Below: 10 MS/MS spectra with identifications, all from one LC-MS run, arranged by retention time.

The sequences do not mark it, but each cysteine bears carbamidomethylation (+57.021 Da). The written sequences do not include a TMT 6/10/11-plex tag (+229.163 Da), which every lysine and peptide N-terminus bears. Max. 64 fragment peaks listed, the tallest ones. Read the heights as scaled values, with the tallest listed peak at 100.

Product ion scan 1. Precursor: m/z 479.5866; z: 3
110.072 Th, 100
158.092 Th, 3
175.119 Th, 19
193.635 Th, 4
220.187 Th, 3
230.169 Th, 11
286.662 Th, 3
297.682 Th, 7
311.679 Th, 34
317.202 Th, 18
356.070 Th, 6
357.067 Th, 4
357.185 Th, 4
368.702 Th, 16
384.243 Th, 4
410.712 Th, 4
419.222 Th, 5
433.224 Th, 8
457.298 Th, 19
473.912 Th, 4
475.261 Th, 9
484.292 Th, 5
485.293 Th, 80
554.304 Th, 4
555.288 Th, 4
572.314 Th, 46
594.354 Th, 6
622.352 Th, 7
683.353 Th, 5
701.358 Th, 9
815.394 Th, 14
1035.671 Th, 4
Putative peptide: SPAHNEPTAQR
How sure: very strong
Identified fragments: immonium H = 110.072, y1-NH3 = 158.092, y1 = 175.119, tag ion = 230.169, y5^2 = 286.662, b4^2 = 311.679, b1 = 317.202, y3-NH3 = 357.185, b5^2 = 368.702, b6^2 = 433.224, a3 = 457.298, precursor-NH3^3 = 473.912, y4 = 475.261, b3 = 485.293, y5-H2O = 554.304, y5-NH3 = 555.288, y5 = 572.314, a4 = 594.354, b4 = 622.352, y6-H2O = 683.353, y6 = 701.358, y7 = 815.394

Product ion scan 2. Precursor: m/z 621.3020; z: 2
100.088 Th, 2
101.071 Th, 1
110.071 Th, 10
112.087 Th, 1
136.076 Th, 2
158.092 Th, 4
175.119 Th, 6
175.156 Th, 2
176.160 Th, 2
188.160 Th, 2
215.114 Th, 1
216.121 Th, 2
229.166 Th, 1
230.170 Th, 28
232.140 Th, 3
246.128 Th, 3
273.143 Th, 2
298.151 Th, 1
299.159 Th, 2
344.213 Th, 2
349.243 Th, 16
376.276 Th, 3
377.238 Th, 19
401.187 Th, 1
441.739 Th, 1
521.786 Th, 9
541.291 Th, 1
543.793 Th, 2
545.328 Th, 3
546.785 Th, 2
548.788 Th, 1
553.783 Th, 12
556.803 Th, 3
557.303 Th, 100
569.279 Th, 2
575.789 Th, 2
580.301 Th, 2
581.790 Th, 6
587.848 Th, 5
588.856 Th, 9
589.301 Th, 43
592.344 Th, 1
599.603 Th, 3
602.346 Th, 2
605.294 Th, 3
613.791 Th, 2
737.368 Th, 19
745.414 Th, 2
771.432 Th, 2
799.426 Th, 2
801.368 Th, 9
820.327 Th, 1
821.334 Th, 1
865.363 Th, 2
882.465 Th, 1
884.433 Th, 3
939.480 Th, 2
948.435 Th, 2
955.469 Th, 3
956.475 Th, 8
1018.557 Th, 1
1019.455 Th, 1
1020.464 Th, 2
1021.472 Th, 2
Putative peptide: FPAGM[+15.9949]NM[+15.9949]GR
How sure: strong
Identified fragments: immonium R-NH3 = 112.087, y1-NH3 = 158.092, y1 = 175.119, y2-NH3 = 215.114, tag ion = 230.170, y2 = 232.140, a1 = 349.243, b1 = 377.238, b3 = 545.328, precursor-CH4SO^2 = 589.301, b4 = 602.346, b6-CH4SO = 799.426, y8-CH4SO = 801.368, y8 = 865.363

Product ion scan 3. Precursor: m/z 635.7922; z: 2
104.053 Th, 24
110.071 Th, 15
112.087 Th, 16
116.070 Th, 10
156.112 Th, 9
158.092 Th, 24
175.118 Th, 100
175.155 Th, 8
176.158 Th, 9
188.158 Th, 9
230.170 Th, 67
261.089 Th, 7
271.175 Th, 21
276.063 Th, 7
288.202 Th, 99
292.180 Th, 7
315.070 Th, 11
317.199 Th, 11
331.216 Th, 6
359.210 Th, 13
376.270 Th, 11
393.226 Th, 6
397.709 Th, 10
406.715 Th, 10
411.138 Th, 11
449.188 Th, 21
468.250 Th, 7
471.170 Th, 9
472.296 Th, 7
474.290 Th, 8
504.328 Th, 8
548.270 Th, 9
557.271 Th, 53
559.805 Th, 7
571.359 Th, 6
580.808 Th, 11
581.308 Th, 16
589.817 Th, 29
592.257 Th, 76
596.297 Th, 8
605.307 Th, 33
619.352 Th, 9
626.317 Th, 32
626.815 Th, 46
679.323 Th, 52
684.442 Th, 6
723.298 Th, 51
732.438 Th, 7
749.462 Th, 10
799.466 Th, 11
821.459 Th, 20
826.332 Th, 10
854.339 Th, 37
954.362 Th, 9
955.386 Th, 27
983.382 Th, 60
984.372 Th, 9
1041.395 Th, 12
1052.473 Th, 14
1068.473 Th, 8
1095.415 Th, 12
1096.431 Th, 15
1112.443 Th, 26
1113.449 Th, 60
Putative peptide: SCDMMELR
How sure: very strong
Identified fragments: immonium M = 104.053, immonium R-NH3 = 112.087, y1-NH3 = 158.092, y1 = 175.118, tag ion = 230.170, internal ME = 261.089, y2-NH3 = 271.175, internal CD = 276.063, y2 = 288.202, b1 = 317.199, b3 = 592.257, y5 = 679.323, b4 = 723.298, b5 = 854.339, a6 = 955.386, b6 = 983.382

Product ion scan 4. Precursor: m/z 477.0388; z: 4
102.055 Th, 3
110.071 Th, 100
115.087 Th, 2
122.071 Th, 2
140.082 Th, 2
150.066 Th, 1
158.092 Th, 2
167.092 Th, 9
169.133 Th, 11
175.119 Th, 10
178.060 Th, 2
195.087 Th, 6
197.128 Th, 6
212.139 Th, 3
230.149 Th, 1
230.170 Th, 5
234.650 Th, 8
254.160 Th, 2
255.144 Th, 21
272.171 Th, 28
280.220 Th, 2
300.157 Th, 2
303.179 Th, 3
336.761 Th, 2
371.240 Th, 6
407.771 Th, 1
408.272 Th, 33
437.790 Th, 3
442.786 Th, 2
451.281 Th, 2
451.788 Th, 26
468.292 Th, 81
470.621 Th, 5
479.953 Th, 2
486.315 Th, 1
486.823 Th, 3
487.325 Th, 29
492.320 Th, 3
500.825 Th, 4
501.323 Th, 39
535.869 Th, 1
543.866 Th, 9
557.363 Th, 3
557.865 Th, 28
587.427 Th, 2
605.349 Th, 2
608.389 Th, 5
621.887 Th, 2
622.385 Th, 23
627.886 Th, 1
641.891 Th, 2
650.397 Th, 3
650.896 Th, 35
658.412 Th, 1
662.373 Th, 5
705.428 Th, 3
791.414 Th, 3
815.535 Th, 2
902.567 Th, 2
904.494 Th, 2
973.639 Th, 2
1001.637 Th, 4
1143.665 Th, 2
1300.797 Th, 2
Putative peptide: KIDSVLEGHPVPR
How sure: very strong
Identified fragments: immonium E = 102.055, immonium H = 110.071, y1-NH3 = 158.092, internal GH-CO = 167.092, internal PV-CO = 169.133, y1 = 175.119, internal GH = 195.087, internal PV = 197.128, tag ion = 230.170, y4^2 = 234.650, y2-H2O = 254.160, y2-NH3 = 255.144, y2 = 272.171, internal LEG = 300.157, y5^2 = 303.179, y3 = 371.240, b3^2 = 408.272, b4-H2O^2 = 442.786, b4^2 = 451.788, y4 = 468.292, b9^3 = 479.953, b5-H2O^2 = 492.320, b5^2 = 501.323, b6^2 = 557.865, b1 = 587.427, y5 = 605.349, b7^2 = 622.385, b8-H2O^2 = 641.891, b8^2 = 650.896, y6 = 662.373, y7 = 791.414, b3 = 815.535, b4 = 902.567, y8 = 904.494, a5 = 973.639, b5 = 1001.637

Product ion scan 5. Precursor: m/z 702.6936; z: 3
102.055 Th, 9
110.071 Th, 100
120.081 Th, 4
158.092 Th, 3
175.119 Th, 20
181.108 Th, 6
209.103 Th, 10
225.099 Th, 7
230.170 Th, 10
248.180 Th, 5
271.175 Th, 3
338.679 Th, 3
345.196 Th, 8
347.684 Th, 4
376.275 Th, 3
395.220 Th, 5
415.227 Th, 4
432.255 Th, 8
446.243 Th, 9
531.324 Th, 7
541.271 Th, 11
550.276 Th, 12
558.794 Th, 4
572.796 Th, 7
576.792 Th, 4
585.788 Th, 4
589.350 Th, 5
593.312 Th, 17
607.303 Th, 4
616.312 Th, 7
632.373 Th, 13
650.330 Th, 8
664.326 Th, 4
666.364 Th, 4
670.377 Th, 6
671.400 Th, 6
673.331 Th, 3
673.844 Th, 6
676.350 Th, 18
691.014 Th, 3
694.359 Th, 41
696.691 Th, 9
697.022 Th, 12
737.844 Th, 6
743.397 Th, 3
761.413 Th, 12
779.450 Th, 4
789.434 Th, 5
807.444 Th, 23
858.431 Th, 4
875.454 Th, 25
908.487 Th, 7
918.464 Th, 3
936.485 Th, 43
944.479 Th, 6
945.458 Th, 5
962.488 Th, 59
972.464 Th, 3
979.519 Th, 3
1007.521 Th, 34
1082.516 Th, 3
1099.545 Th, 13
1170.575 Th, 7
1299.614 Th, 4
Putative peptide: DTFTIEAHSNETVGSIR
How sure: very strong
Identified fragments: immonium E = 102.055, immonium H = 110.071, immonium F = 120.081, y1-NH3 = 158.092, y1 = 175.119, internal AH-CO = 181.108, internal AH = 209.103, internal HS = 225.099, tag ion = 230.170, y2-NH3 = 271.175, b1 = 345.196, y4-NH3 = 415.227, y4 = 432.255, b2 = 446.243, y5 = 531.324, y10-H2O^2 = 541.271, y10^2 = 550.276, b8^2 = 572.796, y11-H2O^2 = 576.792, b3 = 593.312, b9-H2O^2 = 607.303, b9^2 = 616.312, y6 = 632.373, b10-H2O^2 = 664.326, a4 = 666.364, b10^2 = 673.331, b4-H2O = 676.350, b4 = 694.359, precursor-H2O^3 = 696.691, precursor-NH3^3 = 697.022, y7-H2O = 743.397, y7 = 761.413, a5 = 779.450, b5-H2O = 789.434, b5 = 807.444, y8-NH3 = 858.431, y8 = 875.454, a6 = 908.487, b6 = 936.485, y9-H2O = 944.479, y9-NH3 = 945.458, y9 = 962.488, b7 = 1007.521, y10-NH3 = 1082.516, y10 = 1099.545, y11 = 1170.575, y12 = 1299.614

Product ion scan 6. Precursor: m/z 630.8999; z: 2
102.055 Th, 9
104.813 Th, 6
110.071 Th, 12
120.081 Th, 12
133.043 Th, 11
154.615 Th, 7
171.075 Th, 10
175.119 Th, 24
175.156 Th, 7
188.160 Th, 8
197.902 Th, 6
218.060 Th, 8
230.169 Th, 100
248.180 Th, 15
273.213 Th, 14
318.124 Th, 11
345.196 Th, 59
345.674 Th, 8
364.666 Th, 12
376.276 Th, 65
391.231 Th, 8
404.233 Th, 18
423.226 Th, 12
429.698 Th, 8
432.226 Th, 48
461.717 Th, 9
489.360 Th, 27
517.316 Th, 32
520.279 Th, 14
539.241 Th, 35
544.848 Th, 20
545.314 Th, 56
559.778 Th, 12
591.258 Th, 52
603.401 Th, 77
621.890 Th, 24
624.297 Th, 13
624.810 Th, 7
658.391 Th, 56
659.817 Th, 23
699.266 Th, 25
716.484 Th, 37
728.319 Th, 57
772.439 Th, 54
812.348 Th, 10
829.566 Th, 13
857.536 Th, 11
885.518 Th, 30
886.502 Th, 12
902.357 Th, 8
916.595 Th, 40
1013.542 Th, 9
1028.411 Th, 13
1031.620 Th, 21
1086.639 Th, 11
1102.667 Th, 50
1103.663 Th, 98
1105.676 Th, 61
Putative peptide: DSLINLK
How sure: very strong
Identified fragments: tag ion = 230.169, b1 = 345.196, y1 = 376.276, a2 = 404.233, b2 = 432.226, y2 = 489.360, a3 = 517.316, b3 = 545.314, y3 = 603.401, precursor-H2O^2 = 621.890, b4 = 658.391, y4 = 716.484, b5 = 772.439, y5 = 829.566, b6 = 885.518, y6 = 916.595

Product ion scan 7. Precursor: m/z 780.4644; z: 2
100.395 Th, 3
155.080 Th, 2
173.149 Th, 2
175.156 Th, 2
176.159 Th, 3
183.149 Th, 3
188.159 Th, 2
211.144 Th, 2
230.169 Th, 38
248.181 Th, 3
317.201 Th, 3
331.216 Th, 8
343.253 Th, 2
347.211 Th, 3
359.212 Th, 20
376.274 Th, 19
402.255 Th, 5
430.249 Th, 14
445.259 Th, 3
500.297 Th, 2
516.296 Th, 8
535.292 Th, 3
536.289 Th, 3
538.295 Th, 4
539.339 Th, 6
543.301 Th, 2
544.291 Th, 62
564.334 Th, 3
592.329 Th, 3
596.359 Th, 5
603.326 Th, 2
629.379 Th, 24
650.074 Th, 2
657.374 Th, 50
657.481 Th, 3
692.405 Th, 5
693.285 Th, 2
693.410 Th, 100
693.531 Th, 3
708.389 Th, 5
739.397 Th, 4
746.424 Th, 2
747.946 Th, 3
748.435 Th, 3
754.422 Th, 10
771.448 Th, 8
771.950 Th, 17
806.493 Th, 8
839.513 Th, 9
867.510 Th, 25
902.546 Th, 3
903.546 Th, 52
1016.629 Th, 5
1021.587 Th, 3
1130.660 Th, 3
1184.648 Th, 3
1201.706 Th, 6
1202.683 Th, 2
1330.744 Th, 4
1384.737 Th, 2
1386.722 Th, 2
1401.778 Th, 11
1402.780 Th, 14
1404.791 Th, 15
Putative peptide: EANLPLPGYK
How sure: very strong
Identified fragments: internal PG = 155.080, internal LP-CO = 183.149, internal LP = 211.144, tag ion = 230.169, a1 = 331.216, b1 = 359.212, y1 = 376.274, a2 = 402.255, b2 = 430.249, a3 = 516.296, y2 = 539.339, b3 = 544.291, y3 = 596.359, a4 = 629.379, b4 = 657.374, y4 = 693.410, b5 = 754.422, precursor-H2O^2 = 771.448, precursor-NH3^2 = 771.950, y5 = 806.493, a6 = 839.513, b6 = 867.510, y6 = 903.546, y7 = 1016.629, b8 = 1021.587, b9 = 1184.648, y9 = 1201.706

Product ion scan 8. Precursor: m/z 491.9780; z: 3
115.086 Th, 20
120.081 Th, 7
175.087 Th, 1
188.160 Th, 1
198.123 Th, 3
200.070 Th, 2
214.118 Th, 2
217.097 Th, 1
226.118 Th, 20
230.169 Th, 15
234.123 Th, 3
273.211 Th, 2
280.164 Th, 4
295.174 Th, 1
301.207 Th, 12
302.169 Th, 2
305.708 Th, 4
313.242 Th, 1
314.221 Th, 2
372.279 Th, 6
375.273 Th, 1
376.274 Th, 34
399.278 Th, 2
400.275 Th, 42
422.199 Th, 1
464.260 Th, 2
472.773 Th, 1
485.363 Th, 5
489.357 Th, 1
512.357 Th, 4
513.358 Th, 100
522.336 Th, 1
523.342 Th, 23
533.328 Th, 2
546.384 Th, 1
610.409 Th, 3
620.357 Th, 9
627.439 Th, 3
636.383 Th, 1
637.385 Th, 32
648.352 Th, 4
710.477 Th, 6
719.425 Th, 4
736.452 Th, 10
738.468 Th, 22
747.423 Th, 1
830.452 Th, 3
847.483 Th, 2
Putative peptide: AVLPQVNFK
How sure: very strong
Identified fragments: immonium F = 120.081, internal PQ-CO = 198.123, internal VN = 214.118, internal PQ = 226.118, tag ion = 230.169, a1 = 273.211, b1 = 301.207, a2 = 372.279, y1 = 376.274, b2 = 400.275, y6-NH3^2 = 472.773, a3 = 485.363, b3 = 513.358, y2 = 523.342, b4 = 610.409, y3-NH3 = 620.357, y3 = 637.385, a5 = 710.477, y4-NH3 = 719.425, y4 = 736.452, b5 = 738.468, y5-NH3 = 847.483

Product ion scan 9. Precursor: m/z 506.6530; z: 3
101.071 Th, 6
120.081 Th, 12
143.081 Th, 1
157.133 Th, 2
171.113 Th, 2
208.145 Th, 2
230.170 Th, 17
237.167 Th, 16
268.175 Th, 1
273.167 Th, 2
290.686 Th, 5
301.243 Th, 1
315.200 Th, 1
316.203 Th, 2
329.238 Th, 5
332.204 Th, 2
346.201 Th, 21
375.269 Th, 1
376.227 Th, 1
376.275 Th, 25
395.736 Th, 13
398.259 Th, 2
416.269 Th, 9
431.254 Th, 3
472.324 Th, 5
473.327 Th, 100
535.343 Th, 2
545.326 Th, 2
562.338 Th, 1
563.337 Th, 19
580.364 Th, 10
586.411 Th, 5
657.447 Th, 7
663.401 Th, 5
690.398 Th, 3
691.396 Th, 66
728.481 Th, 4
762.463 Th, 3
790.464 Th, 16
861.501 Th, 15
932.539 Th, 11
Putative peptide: VSFQVAALPK
How sure: very strong
Identified fragments: immonium Q = 101.071, immonium F = 120.081, internal AA = 143.081, internal VA = 171.113, tag ion = 230.170, y2^2 = 237.167, a1 = 301.243, b1 = 329.238, y1 = 376.275, b2-H2O = 398.259, b2 = 416.269, y2 = 473.327, a3 = 535.343, b3-H2O = 545.326, b3 = 563.337, y3 = 586.411, y4 = 657.447, a4 = 663.401, b4 = 691.396, y5 = 728.481, b5 = 790.464, b6 = 861.501, b7 = 932.539

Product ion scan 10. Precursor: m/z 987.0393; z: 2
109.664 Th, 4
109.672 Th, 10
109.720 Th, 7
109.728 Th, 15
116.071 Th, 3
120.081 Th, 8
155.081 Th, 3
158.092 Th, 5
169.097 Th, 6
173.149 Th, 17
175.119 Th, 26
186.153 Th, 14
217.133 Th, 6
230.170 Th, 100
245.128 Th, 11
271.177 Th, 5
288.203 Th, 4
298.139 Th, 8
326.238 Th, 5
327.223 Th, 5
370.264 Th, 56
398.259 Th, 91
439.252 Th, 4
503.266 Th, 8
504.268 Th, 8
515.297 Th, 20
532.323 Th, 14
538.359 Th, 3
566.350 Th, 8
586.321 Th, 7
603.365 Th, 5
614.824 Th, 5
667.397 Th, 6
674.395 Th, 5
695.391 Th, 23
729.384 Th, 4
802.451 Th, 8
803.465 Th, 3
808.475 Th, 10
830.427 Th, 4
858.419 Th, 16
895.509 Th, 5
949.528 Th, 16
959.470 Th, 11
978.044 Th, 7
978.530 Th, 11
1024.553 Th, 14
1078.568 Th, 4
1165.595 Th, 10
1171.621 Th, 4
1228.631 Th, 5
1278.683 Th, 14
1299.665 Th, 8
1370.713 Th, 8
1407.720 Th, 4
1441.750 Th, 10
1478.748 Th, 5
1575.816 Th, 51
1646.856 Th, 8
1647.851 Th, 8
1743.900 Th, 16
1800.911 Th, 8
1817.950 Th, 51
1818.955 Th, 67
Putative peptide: PAPAELSEFGAAAPFLR
How sure: very strong
Identified fragments: immonium F = 120.081, y1-NH3 = 158.092, internal AP = 169.097, y1 = 175.119, internal PF-CO = 217.133, tag ion = 230.170, internal PF = 245.128, y2-NH3 = 271.177, y2 = 288.203, internal PAE = 298.139, b1 = 327.223, a2 = 370.264, b2 = 398.259, y4-NH3 = 515.297, y4 = 532.323, b4 = 566.350, y5 = 603.365, a5 = 667.397, y6 = 674.395, b5 = 695.391, y8 = 802.451, b6 = 808.475, b7 = 895.509, y9 = 949.528, precursor-NH3^2 = 978.530, b8 = 1024.553, y10 = 1078.568, y11 = 1165.595, b9 = 1171.621, b10 = 1228.631, y12 = 1278.683, b11 = 1299.665, b12 = 1370.713, y13 = 1407.720, b13 = 1441.750, y14 = 1478.748, y15 = 1575.816, y16 = 1646.856, y16 iso1 = 1647.851

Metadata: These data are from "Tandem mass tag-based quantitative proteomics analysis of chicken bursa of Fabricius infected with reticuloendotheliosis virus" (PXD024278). The material is from Gallus gallus. The study examines how reticuloendotheliosis virus infection changes the proteome of the chicken bursa of Fabricius over time. Uninfected control chickens were compared with chickens 7, 14, 21 and 28 days after intraperitoneal infection, three chickens per group, using TMT labelling with all groups pooled in each multiplexed set. The digesting enzyme was trypsin. Instrument used: Q Exactive Plus. Fragmentation used: HCD.